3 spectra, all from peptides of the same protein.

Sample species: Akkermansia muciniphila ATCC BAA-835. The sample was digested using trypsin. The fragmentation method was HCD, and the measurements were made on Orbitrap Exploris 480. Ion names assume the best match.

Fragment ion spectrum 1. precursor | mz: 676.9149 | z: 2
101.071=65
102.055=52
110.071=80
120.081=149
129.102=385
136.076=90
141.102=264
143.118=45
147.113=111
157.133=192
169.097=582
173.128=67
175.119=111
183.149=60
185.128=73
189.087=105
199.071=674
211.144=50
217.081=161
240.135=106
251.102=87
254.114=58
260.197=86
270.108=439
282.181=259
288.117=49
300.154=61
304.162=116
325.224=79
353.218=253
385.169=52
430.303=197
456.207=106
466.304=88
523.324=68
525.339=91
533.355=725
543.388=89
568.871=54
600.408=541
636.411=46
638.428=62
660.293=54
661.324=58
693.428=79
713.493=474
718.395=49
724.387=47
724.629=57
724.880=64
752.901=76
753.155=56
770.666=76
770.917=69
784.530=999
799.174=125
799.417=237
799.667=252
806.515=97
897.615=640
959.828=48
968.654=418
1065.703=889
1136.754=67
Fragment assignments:
  129.102 y1-H2O
  141.102 int. AP-CO
  147.113 y1
  157.133 int. AI-CO
  169.097 int. AP
  185.128 int. AI
  189.087 a2
  199.071 b2-H2O
  217.081 b2
  240.135 int. APA
  260.197 y2
  270.108 b3-H2O
  282.181 int. PAI
  288.117 b3
  353.218 int. APAI
  385.169 b4
  430.303 y4
  456.207 b5
  466.304 int. PAIAL
  523.324 int. PAIALG
  533.355 y11^2+
  543.388 y5
  568.871 y12^2+
  600.408 y6
  713.493 y7
  784.530 y8
  897.615 y9
  968.654 y10
  1065.703 y11
  1136.754 y12
Match: DTAPAIALGIGLIK
Assignment confidence: very strong

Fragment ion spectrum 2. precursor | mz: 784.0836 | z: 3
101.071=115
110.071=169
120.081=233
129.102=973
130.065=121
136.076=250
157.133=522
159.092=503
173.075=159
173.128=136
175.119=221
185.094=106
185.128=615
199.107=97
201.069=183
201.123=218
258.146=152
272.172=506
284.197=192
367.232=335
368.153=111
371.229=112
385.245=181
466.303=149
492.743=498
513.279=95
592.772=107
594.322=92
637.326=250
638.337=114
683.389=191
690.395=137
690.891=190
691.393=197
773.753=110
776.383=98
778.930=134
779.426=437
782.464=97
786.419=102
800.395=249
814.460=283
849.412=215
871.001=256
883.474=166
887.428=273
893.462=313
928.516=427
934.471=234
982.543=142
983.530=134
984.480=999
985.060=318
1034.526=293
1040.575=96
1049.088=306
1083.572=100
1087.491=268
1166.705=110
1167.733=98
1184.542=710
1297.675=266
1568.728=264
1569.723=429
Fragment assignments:
  136.076 Imm-Y
  157.133 a2
  159.092 Imm-W
  173.075 int. PC-CO
  173.128 int. VT-CO
  175.119 y1
  185.094 int. PS
  185.128 b2
  199.107 int. PT
  201.069 int. PC
  201.123 int. VT
  258.146 int. TVG
  284.197 b3
  367.232 b4-H2O
  371.229 int. TVGI
  385.245 b4
  466.303 b5-H2O
  492.743 y8^2+
  592.772 y10^2+
  637.326 y5
  800.395 y6
  887.428 y7
  984.480 y8
  1087.491 y9
  1166.705 b11
  1184.542 y10
  1568.728 y13
  1569.723 y13 isotope
Match: ALVTVGIKPTWPCPSYGYIER
Assignment confidence: very strong

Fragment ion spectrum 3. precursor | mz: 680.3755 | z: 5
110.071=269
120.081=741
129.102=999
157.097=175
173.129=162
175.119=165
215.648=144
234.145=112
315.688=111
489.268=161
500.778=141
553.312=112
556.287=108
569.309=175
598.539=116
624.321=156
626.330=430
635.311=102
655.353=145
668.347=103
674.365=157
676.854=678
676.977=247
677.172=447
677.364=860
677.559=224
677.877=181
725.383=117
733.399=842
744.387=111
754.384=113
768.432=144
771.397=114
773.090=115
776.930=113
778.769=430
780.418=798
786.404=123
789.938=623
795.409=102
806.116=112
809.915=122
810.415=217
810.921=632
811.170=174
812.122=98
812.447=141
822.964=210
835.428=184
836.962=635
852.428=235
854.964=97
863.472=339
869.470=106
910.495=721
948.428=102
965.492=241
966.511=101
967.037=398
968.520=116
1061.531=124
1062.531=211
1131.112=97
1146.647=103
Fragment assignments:
  110.071 Imm-H
  120.081 Imm-F
  175.119 y1
  215.648 y3^2+
  315.688 y5^2+
  489.268 y12^3+
  500.778 y8^2+
  569.309 y9^2+
  626.330 y10^2+
  668.347 y11-NH3^2+
  676.854 y11^2+
  676.977 precursor-NH3^5+
  733.399 y12^2+
  778.769 y19^3+
  780.418 b14^2+
  789.938 y13^2+
  795.409 b7
  836.962 b15^2+
  852.428 b8
  854.964 y14-NH3^2+
  863.472 y14^2+
  869.470 y7-H2O
  910.495 b16^2+
  967.037 b17^2+
  968.520 y16-NH3^2+
  1131.112 b20^2+
Match: [Gln->pyro-Glu]-QAIDRLDGLVPRQNIFILTNHLQEAEVRR
Assignment confidence: very strong

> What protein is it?
mannose-1-phosphate guanylyltransferase (Amuc_1192, B2URD2).

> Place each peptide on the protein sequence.
QAIDRLDGLVPRQNIFILTNHLQEAEVRR (40-68), DTAPAIALGIGLIK (86-99), ALVTVGIKPTWPCPSYGYIER (138-158).

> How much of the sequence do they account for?
64 of its 352 residues (18%).